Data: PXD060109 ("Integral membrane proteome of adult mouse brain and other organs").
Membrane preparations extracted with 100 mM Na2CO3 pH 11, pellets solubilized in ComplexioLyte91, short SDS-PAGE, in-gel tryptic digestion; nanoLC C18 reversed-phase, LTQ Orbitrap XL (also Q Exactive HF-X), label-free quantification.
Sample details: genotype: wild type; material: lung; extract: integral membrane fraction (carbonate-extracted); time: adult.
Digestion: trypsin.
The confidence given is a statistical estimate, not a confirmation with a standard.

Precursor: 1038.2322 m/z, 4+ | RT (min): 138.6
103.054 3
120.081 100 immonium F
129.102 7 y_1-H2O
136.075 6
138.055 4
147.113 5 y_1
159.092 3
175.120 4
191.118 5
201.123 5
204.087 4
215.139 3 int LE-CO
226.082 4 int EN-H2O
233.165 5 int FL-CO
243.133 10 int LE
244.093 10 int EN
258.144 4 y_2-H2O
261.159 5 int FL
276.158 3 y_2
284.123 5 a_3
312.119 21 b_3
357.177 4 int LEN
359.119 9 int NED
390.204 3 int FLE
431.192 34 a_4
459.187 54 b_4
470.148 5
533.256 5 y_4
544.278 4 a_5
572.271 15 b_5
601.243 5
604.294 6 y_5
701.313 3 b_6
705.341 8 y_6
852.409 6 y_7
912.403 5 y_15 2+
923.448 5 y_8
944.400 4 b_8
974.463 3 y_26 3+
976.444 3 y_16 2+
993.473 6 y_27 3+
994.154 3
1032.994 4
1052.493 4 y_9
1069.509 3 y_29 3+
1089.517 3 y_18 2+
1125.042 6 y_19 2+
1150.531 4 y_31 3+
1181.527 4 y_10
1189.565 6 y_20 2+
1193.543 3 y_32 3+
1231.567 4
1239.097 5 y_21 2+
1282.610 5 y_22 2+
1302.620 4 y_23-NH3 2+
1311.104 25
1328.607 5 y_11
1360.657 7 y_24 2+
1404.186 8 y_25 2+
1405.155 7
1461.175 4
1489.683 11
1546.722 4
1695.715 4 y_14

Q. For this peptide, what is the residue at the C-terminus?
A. Lysine, i.e. K.

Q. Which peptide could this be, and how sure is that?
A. {"[Gln->pyro-Glu]-QEAFLENEDLGNSVGSVEALLQKHDDFEEAFTAQEEK": "99%"}

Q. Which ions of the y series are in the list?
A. y1, y2, y4, y5, y6, y7, y8, y9, y10, y11, y14, y15, y16, y18, y19, y20, y21, y22, y24, y25, y26, y27, y29, y31 and y32.

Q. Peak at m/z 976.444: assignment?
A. m/z 976.444 is assigned as y_16 2+, that is, the last 16 residues (QKHDDFEEAFTAQEEK), charge 2+.

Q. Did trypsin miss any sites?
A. The enzyme failed to cut after K23, giving a count of 1.